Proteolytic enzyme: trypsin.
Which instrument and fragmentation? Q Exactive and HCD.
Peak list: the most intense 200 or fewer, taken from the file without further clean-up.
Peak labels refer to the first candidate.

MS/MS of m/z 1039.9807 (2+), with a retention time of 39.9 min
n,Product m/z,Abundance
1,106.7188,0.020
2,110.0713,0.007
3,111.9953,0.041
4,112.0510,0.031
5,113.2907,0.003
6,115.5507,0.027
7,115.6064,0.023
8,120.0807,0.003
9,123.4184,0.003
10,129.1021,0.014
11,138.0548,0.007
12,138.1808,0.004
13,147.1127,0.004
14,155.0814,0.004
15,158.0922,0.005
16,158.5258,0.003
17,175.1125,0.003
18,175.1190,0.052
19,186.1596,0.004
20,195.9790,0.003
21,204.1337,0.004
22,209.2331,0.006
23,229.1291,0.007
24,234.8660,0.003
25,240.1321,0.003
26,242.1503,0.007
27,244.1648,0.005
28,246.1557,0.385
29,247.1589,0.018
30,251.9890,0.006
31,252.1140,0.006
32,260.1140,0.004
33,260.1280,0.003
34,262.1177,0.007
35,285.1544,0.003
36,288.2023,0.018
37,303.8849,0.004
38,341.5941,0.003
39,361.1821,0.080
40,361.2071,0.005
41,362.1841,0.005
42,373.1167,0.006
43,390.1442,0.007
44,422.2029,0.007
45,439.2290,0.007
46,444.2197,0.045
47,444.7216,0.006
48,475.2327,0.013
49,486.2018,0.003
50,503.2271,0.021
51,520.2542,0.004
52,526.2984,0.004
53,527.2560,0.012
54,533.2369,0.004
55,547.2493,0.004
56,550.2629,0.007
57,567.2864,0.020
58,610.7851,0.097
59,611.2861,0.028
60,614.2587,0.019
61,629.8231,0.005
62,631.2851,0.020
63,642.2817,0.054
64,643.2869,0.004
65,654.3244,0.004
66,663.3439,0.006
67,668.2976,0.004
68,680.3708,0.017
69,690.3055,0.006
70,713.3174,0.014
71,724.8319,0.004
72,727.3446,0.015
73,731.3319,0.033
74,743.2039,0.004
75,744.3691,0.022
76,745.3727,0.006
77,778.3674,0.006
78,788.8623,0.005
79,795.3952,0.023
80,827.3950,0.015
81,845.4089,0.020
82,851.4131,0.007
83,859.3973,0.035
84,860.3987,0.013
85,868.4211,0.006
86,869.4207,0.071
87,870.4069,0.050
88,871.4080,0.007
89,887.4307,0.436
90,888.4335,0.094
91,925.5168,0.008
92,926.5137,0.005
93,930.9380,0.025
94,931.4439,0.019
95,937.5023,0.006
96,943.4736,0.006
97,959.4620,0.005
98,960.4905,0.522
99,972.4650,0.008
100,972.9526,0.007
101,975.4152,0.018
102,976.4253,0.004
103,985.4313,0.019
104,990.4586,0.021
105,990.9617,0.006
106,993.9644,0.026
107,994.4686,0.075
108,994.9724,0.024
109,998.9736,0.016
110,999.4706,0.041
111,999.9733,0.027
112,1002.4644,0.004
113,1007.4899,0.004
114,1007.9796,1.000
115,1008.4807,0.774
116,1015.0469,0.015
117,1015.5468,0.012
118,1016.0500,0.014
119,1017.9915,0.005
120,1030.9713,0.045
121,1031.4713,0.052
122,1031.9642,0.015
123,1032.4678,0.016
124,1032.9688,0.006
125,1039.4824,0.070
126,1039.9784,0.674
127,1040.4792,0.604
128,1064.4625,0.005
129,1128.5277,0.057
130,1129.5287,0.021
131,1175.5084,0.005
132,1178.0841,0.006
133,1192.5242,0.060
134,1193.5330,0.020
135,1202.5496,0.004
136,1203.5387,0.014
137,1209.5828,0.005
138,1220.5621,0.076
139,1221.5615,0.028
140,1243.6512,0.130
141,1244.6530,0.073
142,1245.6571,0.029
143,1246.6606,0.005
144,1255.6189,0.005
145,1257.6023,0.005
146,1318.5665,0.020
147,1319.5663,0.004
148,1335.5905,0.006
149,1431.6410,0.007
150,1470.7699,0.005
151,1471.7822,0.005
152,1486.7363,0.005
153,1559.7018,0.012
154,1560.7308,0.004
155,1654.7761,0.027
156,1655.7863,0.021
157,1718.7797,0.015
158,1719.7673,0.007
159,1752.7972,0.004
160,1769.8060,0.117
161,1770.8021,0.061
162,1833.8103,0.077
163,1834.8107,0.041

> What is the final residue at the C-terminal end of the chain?
Arginine, symbol R.

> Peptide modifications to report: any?
Yes, this peptide has oxidation on M2.

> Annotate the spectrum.
y1+ +R: 175.12
y2+ +A: 246.16
y3+ +D: 361.18
y5+ +AD: 547.25
y8+ +PSR: 887.43
y9+ +D: 1002.46
y11+ +FA: 1220.56
y11++: 610.79
y12+ +D: 1335.59
y12++: 668.30
y14++ +QI: 788.86
y15++ +L: 845.41
y17++ +GN: 930.94
b4+: 390.14
b5+ +L: 503.23
b6+ +Q: 631.29
b7+ +I: 744.37
b8+ +D: 859.40
b11+ +FAD: 1192.52
b16+: 1718.78
b17+ +D: 1833.81
y1-NH3+: 158.09
y2-NH3+: 229.13
y8-H2O+: 869.42
y8-NH3+: 870.41
y9-NH3+: 985.43
y11-H2O+: 1202.55
y11-NH3+: 1203.54
y12-NH3+: 1318.57
y13-NH3+: 1431.64
y14-NH3+: 1559.70
b2-CH4SO+: 155.08
b4-NH3+: 373.12
b5-CH4SO+: 439.23
b5-NH3+: 486.20
b6-CH4SO+: 567.29
b6-NH3+: 614.26
b7-CH4SO+: 680.37
b7-NH3+: 727.34
b8-CH4SO+: 795.40
b11-CH4SO+: 1128.53
b11-NH3+: 1175.51
b16-CH4SO+: 1654.78
b17-CH4SO+: 1769.81
a5+: 475.23
parent-CH4SO++: 1007.98
parent-H2O++: 1030.97
parent++: 1039.98
internal LQ: 242.15
internal GNL: 285.15
internal PSRAD: 527.26
internal PSRADD: 642.28
imm. F: 120.08
y2+ M+1: 247.16
y3+ M+1: 362.18
y11++ M+1: 611.29
internal PSRADD M+1: 643.29
b7+ M+1: 745.37
b8+ M+1: 860.40
y8-NH3+ M+1: 871.41
y8+ M+1: 888.43
y17++ M+1: 931.44
parent-CH4SO++ M+1: 1008.48
parent-H2O++ M+1: 1031.47
parent-H2O++ M+2: 1031.96
parent-H2O++ M+3: 1032.47
parent++ M+1: 1040.48
b11-CH4SO+ M+1: 1129.53
b11+ M+1: 1193.53
y11+ M+1: 1221.56
y12-NH3+ M+1: 1319.57
b16-CH4SO+ M+1: 1655.79
b17-CH4SO+ M+1: 1770.80
b17+ M+1: 1834.81

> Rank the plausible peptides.
AM[Oxidation]GNLQIDFADPSRADDAR (0.99)

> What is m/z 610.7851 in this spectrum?
The m/z 610.7851 peak is y11++, meaning the last 11 residues (FADPSRADDAR), charge 2+.

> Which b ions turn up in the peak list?
b4, b5, b6, b7, b8, b11, b16 and b17.

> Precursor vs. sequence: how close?
Computed m/z 1039.9816, giving -0.9 ppm error.

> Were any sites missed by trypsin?
Cleavage was missed after R14, for a total of 1.